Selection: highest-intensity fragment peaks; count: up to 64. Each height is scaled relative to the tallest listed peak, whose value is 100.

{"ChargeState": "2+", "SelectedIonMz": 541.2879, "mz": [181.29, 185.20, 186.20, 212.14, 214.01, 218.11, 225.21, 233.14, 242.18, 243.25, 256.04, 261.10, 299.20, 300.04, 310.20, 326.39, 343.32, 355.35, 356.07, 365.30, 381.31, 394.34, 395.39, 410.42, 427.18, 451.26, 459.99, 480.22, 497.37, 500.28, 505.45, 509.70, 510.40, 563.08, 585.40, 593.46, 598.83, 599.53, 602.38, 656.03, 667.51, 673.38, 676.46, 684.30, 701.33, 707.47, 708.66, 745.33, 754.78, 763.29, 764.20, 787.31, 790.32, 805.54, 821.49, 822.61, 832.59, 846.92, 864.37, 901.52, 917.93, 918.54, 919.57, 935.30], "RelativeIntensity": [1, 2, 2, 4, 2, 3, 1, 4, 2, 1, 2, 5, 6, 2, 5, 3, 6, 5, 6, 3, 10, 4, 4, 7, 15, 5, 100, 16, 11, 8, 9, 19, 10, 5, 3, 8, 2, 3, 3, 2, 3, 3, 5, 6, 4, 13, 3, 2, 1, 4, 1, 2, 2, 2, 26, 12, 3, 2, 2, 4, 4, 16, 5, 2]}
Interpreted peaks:
218.11,y2
381.31,y3
480.22,y4
593.46,y5
707.47,y6
821.49,y7
918.54,y8
459.99,y8 2+
261.10,b2
602.38,b5
701.33,b6
864.37,b7
901.52,y8-NH3
585.40,b5-NH3
684.30,b6-NH3
233.14,a2
708.66,y6 13C
822.61,y7 13C
919.57,y8 13C
Peptide: YPNNIVYAK (firm)
Modified residues: none | Intensity explained: 56% | Backbone bonds with an ion: 7 of 8 | Species: Bacillus subtilis | Neutral mass: 1080.561 Da

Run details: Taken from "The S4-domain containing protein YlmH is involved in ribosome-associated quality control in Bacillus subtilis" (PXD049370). organism=Bacillus subtilis subsp. subtilis str. 168. Experimental condition: strain: 168; material: cells; medium: LB; extract: anti-FLAG affinity pull-down, in-gel tryptic digest. Protein cleavage by trypsin. Instrument of acquisition: Q Exactive Plus. Fragments were measured at unit resolution, so match them within 0.5 m/z.